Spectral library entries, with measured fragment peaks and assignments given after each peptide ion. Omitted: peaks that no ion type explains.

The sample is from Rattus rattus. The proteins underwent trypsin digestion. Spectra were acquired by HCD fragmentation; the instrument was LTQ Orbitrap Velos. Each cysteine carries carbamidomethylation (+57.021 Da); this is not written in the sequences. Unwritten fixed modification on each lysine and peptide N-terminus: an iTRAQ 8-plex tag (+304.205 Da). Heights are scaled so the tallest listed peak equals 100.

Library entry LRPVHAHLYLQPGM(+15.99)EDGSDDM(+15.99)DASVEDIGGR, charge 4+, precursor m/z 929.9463
110.071 , 22 <H immonium>
175.119 , 14 <y1>
289.161 , 46 <y3>
402.246 , 65 <y4>
454.289 , 10 <b5^2>
464.612 , 11 <b9^3>
489.809 , 12 <b6^2>
517.272 , 28 <y5>
546.188 , 12 <internal-PGM(+15.99)ED>
558.339 , 100 <b7^2>
614.881 , 81 <b8^2>
646.315 , 40 <y6>
696.417 , 64 <b9^2>
745.385 , 20 <y7>
752.955 , 38 <b10^2>
816.985 , 56 <b11^2>
832.416 , 56 <y8>
903.452 , 23 <y9>
907.578 , 12 <b5>
978.609 , 29 <b6>
1018.476 , 15 <y10>
Confidence: secure, 98%

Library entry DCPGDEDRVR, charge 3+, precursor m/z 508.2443
133.043 , 24 <C(cam) immonium>
175.119 , 40 <y1>
215.648 , 55 <y3^2>
270.109 , 10 <internal-PGD>
273.161 , 32 <y4^2>
274.187 , 14 <y2>
328.677 , 13 <y5-18^2>
329.172 , 7 <y5-17^2>
337.683 , 56 <y5^2>
413.262 , 9 <y3-17>
420.236 , 100 <b1>
423.706 , 7 <y7^2>
430.288 , 14 <y3>
463.720 , 12 <y8-17^2>
472.232 , 24 <y8^2>
528.289 , 11 <y4-17>
543.244 , 7 <y9-18^2>
543.738 , 12 <y9-17^2>
552.248 , 52 <y9^2>
580.267 , 34 <b2>
625.273 , 11 <b8^2>
656.347 , 5 <y5-18>
657.333 , 12 <y5-17>
772.360 , 9 <y6-17>
829.381 , 18 <y7-17>
849.369 , 14 <b5>
926.435 , 14 <y8-17>
Confidence: secure, 99%